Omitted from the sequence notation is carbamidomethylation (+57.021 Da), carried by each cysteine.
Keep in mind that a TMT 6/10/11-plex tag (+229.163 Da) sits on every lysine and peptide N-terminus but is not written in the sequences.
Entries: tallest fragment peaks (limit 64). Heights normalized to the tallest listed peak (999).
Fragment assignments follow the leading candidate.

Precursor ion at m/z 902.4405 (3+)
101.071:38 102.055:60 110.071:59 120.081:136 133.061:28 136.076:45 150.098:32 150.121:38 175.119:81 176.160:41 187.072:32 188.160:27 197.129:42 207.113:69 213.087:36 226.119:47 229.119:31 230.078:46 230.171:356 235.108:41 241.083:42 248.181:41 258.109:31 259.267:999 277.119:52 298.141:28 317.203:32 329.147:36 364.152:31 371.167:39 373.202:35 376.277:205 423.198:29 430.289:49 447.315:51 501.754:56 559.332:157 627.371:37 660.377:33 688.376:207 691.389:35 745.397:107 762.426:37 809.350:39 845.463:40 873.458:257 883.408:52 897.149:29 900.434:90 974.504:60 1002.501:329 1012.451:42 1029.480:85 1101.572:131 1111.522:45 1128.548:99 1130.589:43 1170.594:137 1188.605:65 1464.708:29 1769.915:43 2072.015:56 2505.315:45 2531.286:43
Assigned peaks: 101.07 (Q immonium), 102.06 (E immonium), 120.08 (F immonium), 133.06 (y1), 230.17 (cleaved tag), 317.20 (b1), 364.15 (SFE internal), 430.29 (b2), 559.33 (b3), 660.38 (a4), 688.38 (b4), 745.40 (b5), 845.46 (a6), 873.46 (b6), 883.41 (y9-NH3), 900.43 (y9), 974.50 (a7), 1002.50 (b7), 1012.45 (y10-NH3), 1029.48 (y10), 1101.57 (b8), 1111.52 (y11-NH3), 1128.55 (y11), 1170.59 (b9-H2O), 1188.61 (b9), 1464.71 (b11)
Rank 1: SLEEGQEVSFEIVEGNRGPQASN
P(correct): 0.99
Mods: only the fixed ones
Precursor error: -5.4 ppm
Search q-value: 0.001
Protein's organism: Bacillus subtilis

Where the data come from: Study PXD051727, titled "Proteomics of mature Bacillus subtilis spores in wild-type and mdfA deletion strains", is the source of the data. Origin (species): Bacillus subtilis PY79. Conditions of this sample: strain: PY79; material: mature spores; extract: high pH reversed-phase peptide fraction; fraction: 1. Digestion enzyme: trypsin. Which instrument? Orbitrap Fusion.